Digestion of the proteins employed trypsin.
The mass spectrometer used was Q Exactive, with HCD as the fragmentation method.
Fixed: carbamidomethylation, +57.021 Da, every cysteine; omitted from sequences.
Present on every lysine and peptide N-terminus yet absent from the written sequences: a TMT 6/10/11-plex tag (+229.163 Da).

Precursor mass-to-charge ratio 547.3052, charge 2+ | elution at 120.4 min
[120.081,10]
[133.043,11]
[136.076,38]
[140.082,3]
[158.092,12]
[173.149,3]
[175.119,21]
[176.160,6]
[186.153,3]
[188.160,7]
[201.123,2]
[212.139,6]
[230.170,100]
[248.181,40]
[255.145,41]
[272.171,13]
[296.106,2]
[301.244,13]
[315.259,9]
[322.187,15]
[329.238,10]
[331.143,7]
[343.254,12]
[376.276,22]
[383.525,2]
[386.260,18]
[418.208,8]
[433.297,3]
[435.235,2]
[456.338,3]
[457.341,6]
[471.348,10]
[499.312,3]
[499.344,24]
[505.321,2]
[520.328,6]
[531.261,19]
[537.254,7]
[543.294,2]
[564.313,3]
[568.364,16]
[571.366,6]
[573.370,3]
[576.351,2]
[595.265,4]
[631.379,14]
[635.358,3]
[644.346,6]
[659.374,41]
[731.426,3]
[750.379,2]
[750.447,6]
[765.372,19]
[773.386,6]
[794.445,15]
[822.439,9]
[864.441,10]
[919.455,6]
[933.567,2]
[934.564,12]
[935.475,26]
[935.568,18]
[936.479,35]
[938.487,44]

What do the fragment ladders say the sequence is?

Taking the precursor at m/z 547.3052 with its charge of 2+, we get a neutral mass of 1092.596 Da.

In the y series, reading runs from the C-terminus and begins at water plus a proton (19.018):
y1 175.119: +156.101 = R
y2 272.171: +97.052 = P
y3 435.235: +163.064 = Y
y4 595.265: +160.030 = C(+57.02)
y6 765.372: +170.107 = perhaps A + V, or G + L/I (order unknown)
The gap from the last y ion to the whole peptide (MH+) is 328.23, which corresponds to V with the terminal +229.16

b series from the N-terminal end, starting value H+ (1.007):
b1 329.238: +328.231 = V with the terminal +229.16
b2 386.260: +57.022 = G
b3 499.344: +113.084 = L/I
b4 659.374: +160.030 = C(+57.02)
b5 822.439: +163.065 = Y
(MH+ - H2O) less the final b ion: 253.15 = perhaps P + R (order unknown)

Assigned peptide VGLCYPR, theoretical mass 1092.595 Da. The mass differences alone cannot distinguish L from I.

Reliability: near certain
Fragment matches: 175.119 (y1+); 272.171 (y2+); 435.235 (y3+); 595.265 (y4+); 765.372 (y6+); 329.238 (b1+); 386.260 (b2+); 499.344 (b3+); 659.374 (b4+); 822.439 (b5+); 158.092 (y1-NH3+); 255.145 (y2-NH3+); 418.208 (y3-NH3+); 301.244 (a1+); 471.348 (a3+); 631.379 (a4+); 794.445 (a5+); 331.143 (internal GLC); 133.043 (immonium C(cam)); 136.076 (immonium Y); 230.170 (cleaved tag)